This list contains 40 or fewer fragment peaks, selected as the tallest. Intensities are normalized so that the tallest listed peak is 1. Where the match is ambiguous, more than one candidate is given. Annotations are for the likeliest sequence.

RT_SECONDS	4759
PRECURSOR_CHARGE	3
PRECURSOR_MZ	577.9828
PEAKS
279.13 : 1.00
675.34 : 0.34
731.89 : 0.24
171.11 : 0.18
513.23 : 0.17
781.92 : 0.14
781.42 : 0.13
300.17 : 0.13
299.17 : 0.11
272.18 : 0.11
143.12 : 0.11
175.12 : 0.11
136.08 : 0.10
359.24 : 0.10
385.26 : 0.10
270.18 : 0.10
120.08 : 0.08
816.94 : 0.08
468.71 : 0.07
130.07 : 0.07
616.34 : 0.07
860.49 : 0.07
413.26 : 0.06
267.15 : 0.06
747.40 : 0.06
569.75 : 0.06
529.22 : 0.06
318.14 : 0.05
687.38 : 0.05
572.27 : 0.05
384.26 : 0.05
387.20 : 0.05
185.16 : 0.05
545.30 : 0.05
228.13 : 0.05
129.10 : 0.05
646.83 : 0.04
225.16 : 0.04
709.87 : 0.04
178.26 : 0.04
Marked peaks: none
Leading candidate: no confident match

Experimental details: organism=Moorella thermoacetica ATCC 39073. Sample conditions: strain: ATCC 39073. The proteins underwent trypsin digestion. Mass spectrometer Orbitrap Fusion Lumos, fragmentation HCD.